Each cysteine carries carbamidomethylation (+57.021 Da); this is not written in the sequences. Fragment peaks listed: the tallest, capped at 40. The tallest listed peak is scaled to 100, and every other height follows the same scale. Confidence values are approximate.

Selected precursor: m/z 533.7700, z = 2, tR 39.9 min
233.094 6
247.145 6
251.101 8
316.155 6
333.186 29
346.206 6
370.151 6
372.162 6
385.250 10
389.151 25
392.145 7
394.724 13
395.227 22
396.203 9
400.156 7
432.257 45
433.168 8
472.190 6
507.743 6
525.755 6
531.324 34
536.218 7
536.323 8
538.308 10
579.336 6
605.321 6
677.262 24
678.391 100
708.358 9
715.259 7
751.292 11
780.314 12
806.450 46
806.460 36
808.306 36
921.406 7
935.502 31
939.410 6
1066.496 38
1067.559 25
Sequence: MEQFVVSAR (prob. 99%)
Mods: none | Molecular formula: C46H75N13O14S | Precursor error: -2.1 ppm | Share of listed intensity explained: 49% | Bond coverage: 6 of 8 | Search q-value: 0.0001 | Measured neutral mass: 1065.525 Da | Residues whose order the peaks leave open: S7-R9
Ions assigned:
233.094 6 a2
247.145 6 int. FV
251.101 8 none
316.155 6 none
333.186 29 y3
346.206 6 none
370.151 6 none
372.162 6 none
385.250 10 none
389.151 25 b3
392.145 7 none
394.724 13 y7-H2O++
395.227 22 none
396.203 9 none
400.156 7 none
432.257 45 y4
433.168 8 none
472.190 6 none
507.743 6 none
525.755 6 none
531.324 34 y5
536.218 7 b4
536.323 8 none
538.308 10 none
579.336 6 none
605.321 6 none
677.262 24 none
678.391 100 y6
708.358 9 none
715.259 7 none
751.292 11 none
780.314 12 none
806.450 46 y7
806.460 36 none
808.306 36 none
921.406 7 none
935.502 31 y8
939.410 6 none
1066.496 38 none
1067.559 25 none

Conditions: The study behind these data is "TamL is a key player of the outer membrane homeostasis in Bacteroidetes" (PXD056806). The sample was obtained from Flavobacterium johnsoniae. The sample was digested using trypsin. Instrument of acquisition: timsTOF Pro.